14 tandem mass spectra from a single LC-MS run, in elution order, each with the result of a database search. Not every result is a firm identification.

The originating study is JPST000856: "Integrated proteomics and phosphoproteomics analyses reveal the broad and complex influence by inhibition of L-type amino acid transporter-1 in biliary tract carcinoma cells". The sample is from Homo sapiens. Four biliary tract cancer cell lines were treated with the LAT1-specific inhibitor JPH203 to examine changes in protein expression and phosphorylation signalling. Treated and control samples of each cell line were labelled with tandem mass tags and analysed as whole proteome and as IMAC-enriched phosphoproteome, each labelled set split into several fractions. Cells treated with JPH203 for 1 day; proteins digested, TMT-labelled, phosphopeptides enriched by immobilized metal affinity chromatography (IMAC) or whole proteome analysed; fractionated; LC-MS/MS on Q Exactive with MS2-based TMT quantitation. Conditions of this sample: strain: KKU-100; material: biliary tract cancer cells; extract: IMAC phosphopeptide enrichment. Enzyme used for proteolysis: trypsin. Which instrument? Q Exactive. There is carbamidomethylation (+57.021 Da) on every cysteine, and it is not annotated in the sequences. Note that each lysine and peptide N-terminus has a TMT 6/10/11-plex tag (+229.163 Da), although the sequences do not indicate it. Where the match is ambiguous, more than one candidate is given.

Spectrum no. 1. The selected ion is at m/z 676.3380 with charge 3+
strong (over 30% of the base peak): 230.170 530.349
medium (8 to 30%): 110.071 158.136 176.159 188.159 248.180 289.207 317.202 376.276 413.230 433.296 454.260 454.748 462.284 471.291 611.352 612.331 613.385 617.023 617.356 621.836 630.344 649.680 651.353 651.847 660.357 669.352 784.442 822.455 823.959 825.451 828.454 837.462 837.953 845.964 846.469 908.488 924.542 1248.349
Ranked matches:
  SHSAGRT[+79.9663]PGRT[+79.9663]PGK	99%
Monoisotopic mass: 2025.9916 Da | Cleavages seen: 8 of 13 | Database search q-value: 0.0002 | Protein's organism: Homo sapiens | Stretches of unproven order: S3-A4, T7-T11
Assigned peaks:
110.071 → imm. H
230.170 → intact tag
289.207 → a1
317.202 → b1
376.276 → y1
413.230 → b6(2+)
433.296 → y2
454.260 → b2
454.748 → b7-98(2+)
462.284 → y7-98(2+)
530.349 → y3
612.331 → b4
613.385 → y4-98
669.352 → b5
825.451 → b6
908.488 → b7-98

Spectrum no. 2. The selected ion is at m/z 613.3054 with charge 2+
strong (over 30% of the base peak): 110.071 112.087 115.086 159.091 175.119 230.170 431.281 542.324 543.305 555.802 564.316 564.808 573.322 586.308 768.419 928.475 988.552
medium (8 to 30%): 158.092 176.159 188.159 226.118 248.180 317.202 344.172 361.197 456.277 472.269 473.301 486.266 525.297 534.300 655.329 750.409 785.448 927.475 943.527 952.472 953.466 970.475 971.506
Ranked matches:
  SRS[+79.9663]PQWR	99%
Monoisotopic mass: 1224.5968 Da | Cleavages seen: 5 of 6 | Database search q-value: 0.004 | Protein's organism: Homo sapiens | Stretches of unproven order: P4-Q5
Assigned peaks:
112.087 → imm. R-17
158.092 → y1-17
159.091 → imm. W
175.119 → y1
230.170 → intact tag
317.202 → b1
344.172 → y2-17
361.197 → y2
456.277 → b2-17
473.301 → b2
542.324 → b3-98
564.316 → prec-98(2+)
586.308 → y4
655.329 → y5-98

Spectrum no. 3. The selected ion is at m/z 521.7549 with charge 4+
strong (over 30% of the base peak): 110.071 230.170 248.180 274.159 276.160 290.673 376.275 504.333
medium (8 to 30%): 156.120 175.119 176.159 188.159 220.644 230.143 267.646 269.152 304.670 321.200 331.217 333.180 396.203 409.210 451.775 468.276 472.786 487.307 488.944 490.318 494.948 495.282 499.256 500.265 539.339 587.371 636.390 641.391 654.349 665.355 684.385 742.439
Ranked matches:
  THS[+79.9663]AGTS[+79.9663]PTITHQK	75%
  THS[+79.9663]AGTSPT[+79.9663]ITHQK	10%
  THS[+79.9663]AGT[+79.9663]SPTITHQK	10%
Protein's organism: Homo sapiens
Assigned peaks for the first candidate:
110.071 → imm. H
230.170 → intact tag
269.152 → b3-98(2+)
304.670 → b4-98(2+)
321.200 → y3(2+)
331.217 → b1
333.180 → b5-98(2+)
376.275 → y1
468.276 → b2
487.307 → y2-17
504.333 → y2
641.391 → y3
665.355 → b5-98
742.439 → y4

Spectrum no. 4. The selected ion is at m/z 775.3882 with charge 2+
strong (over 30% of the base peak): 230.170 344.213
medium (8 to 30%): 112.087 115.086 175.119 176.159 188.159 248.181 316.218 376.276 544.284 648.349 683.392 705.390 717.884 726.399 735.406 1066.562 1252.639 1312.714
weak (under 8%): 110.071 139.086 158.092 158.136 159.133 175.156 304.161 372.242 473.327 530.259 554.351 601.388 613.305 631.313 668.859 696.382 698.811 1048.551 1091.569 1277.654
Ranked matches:
  NPLERS[+79.9663]PSQGR	98%
Monoisotopic mass: 1548.7613 Da | Cleavages seen: 5 of 10 | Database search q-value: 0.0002 | Protein's organism: Homo sapiens | Stretches of unproven order: P2-L3, R5-S6, P7-G10
Assigned peaks:
112.087 → imm. R-17
158.092 → y1-17
175.119 → y1
230.170 → intact tag
316.218 → a1
344.213 → b1
544.284 → y5
554.351 → b3
613.305 → y6-98
683.392 → b4
726.399 → prec-98(2+)

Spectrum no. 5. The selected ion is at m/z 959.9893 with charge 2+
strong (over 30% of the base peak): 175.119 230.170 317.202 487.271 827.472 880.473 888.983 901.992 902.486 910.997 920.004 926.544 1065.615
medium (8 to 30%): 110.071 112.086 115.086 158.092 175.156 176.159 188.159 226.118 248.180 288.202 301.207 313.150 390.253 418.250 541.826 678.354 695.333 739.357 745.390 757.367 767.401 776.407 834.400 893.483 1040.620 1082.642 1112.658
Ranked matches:
  STS[+79.9663]HDRVPQSVQIR	95%
Monoisotopic mass: 1917.9625 Da | Cleavages seen: 7 of 13 | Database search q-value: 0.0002 | Protein's organism: Homo sapiens | Stretches of unproven order: S3-D5, P8-Q12
Assigned peaks:
110.071 → imm. H
112.086 → imm. R-17
158.092 → y1-17
175.119 → y1
226.118 → int. PQ
230.170 → intact tag
288.202 → y2
313.150 → int. PQS
317.202 → b1
390.253 → a2
418.250 → b2
487.271 → b3-98
541.826 → y9(2+)
739.357 → b5-98
767.401 → b12-98(2+)
827.472 → y7
910.997 → prec-98(2+)
926.544 → y8
1065.615 → y9-17
1082.642 → y9

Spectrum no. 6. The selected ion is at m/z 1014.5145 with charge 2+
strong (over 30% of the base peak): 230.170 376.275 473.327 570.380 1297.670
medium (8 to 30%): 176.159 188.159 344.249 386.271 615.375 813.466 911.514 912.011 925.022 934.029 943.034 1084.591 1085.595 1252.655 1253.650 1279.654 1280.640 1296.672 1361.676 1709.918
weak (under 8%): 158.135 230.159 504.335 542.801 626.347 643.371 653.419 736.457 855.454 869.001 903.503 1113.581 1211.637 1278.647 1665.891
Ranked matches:
  RQEM[+15.9949]ESGITT[+79.9663]PPK	65%
  RQEM[+15.9949]ES[+79.9663]GITTPPK	20%
  RQEM[+15.9949]ESGIT[+79.9663]TPPK	15%
Protein's organism: Homo sapiens
Assigned peaks for the first candidate:
230.170 → intact tag
376.275 → y1
386.271 → b1
473.327 → y2
570.380 → y3
615.375 → a3
626.347 → b3-17
643.371 → b3
653.419 → y4-98
855.454 → b5-64

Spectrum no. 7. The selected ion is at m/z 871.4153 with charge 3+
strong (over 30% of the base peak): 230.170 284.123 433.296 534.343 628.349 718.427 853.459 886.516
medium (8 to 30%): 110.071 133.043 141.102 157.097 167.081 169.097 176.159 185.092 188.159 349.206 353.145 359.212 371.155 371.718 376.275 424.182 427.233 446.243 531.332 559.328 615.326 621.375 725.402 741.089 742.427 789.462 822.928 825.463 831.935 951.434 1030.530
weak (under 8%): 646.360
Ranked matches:
  ESIS[+79.9663]PQPADSACSSPAPSTGK	98%
Monoisotopic mass: 2611.2243 Da | Cleavages seen: 11 of 20 | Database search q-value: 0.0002 | Protein's organism: Homo sapiens | Stretches of unproven order: S4-Q6, P7-S14
Assigned peaks:
133.043 → imm. C(cam)
141.102 → int. PA-28
157.097 → int. SP-28
167.081 → int. SP-18
169.097 → int. PA
185.092 → int. SP
230.170 → intact tag
284.123 → int. PAD
359.212 → b1
371.155 → int. PADS
376.275 → y1
433.296 → y2
446.243 → b2
531.332 → a3
534.343 → y3
559.328 → b3
621.375 → y4
628.349 → b4-98
718.427 → y5
725.402 → b5-98
789.462 → y6
853.459 → b6-98
886.516 → y7
951.434 → b6

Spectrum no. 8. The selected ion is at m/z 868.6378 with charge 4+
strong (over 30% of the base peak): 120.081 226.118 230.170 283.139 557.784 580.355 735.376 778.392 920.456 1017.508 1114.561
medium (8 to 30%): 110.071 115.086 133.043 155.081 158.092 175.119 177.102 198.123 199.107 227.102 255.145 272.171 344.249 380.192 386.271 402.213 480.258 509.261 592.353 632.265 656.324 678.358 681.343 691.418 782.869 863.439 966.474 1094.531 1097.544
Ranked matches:
  RHS[+79.9663]VSEM[+15.9949]TSCPEPQGFSDPPGQGPTGTFR	45%
  RHSVS[+79.9663]EM[+15.9949]TSCPEPQGFSDPPGQGPTGTFR	15%
  RHSVSEM[+15.9949]TS[+79.9663]CPEPQGFSDPPGQGPTGTFR	10%
  RHSVSEM[+15.9949]T[+79.9663]SCPEPQGFSDPPGQGPTGTFR	10%
Protein's organism: Homo sapiens
Assigned peaks for the first candidate:
110.071 → imm. H
120.081 → imm. F
133.043 → imm. C(cam)
155.081 → int. PG
158.092 → y1-17
175.119 → y1
198.123 → int. PQ-28
199.107 → int. PT
226.118 → int. PQ
227.102 → int. PE
230.170 → intact tag
283.139 → int. PQG
380.192 → int. PPGQ
386.271 → b1
480.258 → y4
509.261 → y10(2+)
557.784 → y11(2+)
592.353 → b3-98
632.265 → int. PQGFSD
678.358 → y6
691.418 → b4-98
735.376 → y7
863.439 → y8
920.456 → y9
1017.508 → y10
1097.544 → y11-17
1114.561 → y11

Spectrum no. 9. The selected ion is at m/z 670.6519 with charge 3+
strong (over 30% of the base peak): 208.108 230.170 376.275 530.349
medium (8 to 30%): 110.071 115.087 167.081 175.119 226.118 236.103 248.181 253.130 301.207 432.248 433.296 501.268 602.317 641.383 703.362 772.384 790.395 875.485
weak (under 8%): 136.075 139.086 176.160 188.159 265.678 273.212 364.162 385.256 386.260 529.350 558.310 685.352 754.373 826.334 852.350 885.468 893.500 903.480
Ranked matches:
  AMS[+79.9663]TTSISS[+79.9663]PQPGK	45%
  AMS[+79.9663]TTSIS[+79.9663]SPQPGK	15%
  AMST[+79.9663]TSISS[+79.9663]PQPGK	10%
  AMSTT[+79.9663]SISS[+79.9663]PQPGK	10%
Assigned peaks for the first candidate:
226.118 → int. PQ
230.170 → intact tag
265.678 → y3(2+)
273.212 → a1
301.207 → b1
376.275 → y1
432.248 → b2
433.296 → y2
501.268 → b3-98
530.349 → y3
602.317 → b4-98
641.383 → y4-17
703.362 → b5-98
790.395 → b6-98
903.480 → b7-98

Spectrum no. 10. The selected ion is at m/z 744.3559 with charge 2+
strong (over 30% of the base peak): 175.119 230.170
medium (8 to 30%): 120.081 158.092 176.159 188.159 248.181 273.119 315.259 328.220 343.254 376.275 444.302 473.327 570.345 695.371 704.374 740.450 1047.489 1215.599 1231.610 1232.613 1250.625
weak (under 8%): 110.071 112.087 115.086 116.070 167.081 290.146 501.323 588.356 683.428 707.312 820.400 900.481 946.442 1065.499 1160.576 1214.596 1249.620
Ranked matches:
  LTGS[+79.9663]LGCSIDR	90%
Monoisotopic mass: 1486.7054 Da | Cleavages seen: 7 of 10 | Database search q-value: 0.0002 | Protein's organism: Homo sapiens | Stretches of unproven order: G6-I9
Assigned peaks:
112.087 → imm. R-17
158.092 → y1-17
175.119 → y1
230.170 → intact tag
273.119 → y2-17
290.146 → y2
315.259 → a1
343.254 → b1
444.302 → b2
473.327 → a3
501.323 → b3
570.345 → b4-98
683.428 → b5-98
695.371 → prec-98(2+)
707.312 → y6
740.450 → b6-98
820.400 → y7
900.481 → b7-98
946.442 → y9-98
1047.489 → y10-98

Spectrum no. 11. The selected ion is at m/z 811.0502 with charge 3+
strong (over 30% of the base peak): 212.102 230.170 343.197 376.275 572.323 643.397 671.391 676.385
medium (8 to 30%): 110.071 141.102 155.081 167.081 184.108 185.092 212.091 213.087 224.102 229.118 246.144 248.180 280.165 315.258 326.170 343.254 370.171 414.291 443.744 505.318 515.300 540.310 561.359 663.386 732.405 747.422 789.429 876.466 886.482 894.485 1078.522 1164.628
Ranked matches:
  IAFDAESDPSNAPGS[+79.9663]GTEK	95%
Monoisotopic mass: 2430.1358 Da | Cleavages seen: 10 of 18 | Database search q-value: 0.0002 | Protein's organism: Homo sapiens | Stretches of unproven order: S7-D8, P9-S15, G16-T17
Assigned peaks:
230.170 → intact tag
315.258 → a1
343.254 → b1
370.171 → int. PSNA
376.275 → y1
414.291 → b2
443.744 → y7-98(2+)
505.318 → y2
561.359 → b3
663.386 → y4
676.385 → b4
732.405 → y5-98
747.422 → b5
789.429 → y6-98
876.466 → b6
886.482 → y7-98
1078.522 → b8

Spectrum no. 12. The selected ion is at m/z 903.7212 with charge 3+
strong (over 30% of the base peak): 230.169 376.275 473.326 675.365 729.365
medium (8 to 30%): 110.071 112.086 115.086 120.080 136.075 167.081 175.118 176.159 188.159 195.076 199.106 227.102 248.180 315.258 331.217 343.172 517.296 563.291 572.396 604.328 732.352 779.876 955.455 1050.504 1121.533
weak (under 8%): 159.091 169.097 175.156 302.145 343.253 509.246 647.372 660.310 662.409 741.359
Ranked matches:
  TWSAPYDGERPS[+79.9663]PEPS[+79.9663]PFGSR	85%
Monoisotopic mass: 2708.1512 Da | Cleavages seen: 7 of 20 | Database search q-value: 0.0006 | Protein's organism: Homo sapiens | Stretches of unproven order: P5-D7, G8-S16, P17-S20
Assigned peaks:
112.086 → imm. R-17
120.080 → imm. F
136.075 → imm. Y
159.091 → imm. W
175.118 → y1
230.169 → intact tag
302.145 → y3-17
331.217 → b1
343.172 → int. GER
517.296 → b2
563.291 → y5
604.328 → b3
647.372 → a4
675.365 → b4
729.365 → y7-98
779.876 → b12-98(2+)
955.455 → y9-98
1050.504 → b7

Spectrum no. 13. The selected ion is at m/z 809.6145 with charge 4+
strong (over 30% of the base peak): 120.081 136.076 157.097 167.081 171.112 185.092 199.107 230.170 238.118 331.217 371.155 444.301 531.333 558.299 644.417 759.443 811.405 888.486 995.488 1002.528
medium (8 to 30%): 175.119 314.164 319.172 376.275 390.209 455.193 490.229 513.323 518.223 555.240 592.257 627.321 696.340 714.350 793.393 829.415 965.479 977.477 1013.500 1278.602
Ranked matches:
  TISIDENM[+15.9949]EPSPTGDFYPSPSS[+79.9663]PAAGSR	98%
Monoisotopic mass: 3234.4267 Da | Cleavages seen: 13 of 27 | Protein's organism: Homo sapiens | Stretches of unproven order: M8-E9, P10-S19, P20-S22, P23-A24, G26-S27
Assigned peaks:
120.081 → imm. F
136.076 → imm. Y
157.097 → int. PS-28
167.081 → int. PS-18
171.112 → int. PT-28
175.119 → y1
185.092 → int. PS
199.107 → int. PT
230.170 → intact tag
314.164 → y7-98(2+)
319.172 → y3
331.217 → b1
371.155 → int. PTGD
390.209 → y4
444.301 → b2
455.193 → y9(2+)
513.323 → b3-18
518.223 → int. PTGDF
531.333 → b3
555.240 → int. PSPTGD
558.299 → y6
627.321 → y7-98
644.417 → b4
714.350 → y8-98
759.443 → b5
811.405 → y9-98
888.486 → b6
995.488 → y11-98
1002.528 → b7
1278.602 → b9

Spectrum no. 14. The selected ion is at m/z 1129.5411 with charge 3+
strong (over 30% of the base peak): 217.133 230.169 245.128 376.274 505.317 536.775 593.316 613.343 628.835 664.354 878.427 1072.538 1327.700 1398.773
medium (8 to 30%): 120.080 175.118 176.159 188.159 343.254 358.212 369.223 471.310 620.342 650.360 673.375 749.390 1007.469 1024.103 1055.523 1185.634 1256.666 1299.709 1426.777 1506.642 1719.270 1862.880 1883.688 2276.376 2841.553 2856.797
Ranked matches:
  IRAEEEDLAAVPFLAS[+79.9663]DNEEEEDEK	99%
Monoisotopic mass: 3385.5856 Da | Cleavages seen: 12 of 24 | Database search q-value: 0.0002 | Protein's organism: Homo sapiens | Stretches of unproven order: R2-D7, P12-E19
Assigned peaks:
120.080 → imm. F
217.133 → int. PF-28
230.169 → intact tag
245.128 → int. PF
343.254 → b1
358.212 → int. PFL
376.274 → y1
505.317 → y2
536.775 → b7(2+)
593.316 → b8(2+)
620.342 → y3
628.835 → b9(2+)
664.354 → b10(2+)
749.390 → y4
878.427 → y5
1007.469 → y6
1055.523 → b7-17
1072.538 → b7
1185.634 → b8
1256.666 → b9
1299.709 → a10
1327.700 → b10
1398.773 → a11
1426.777 → b11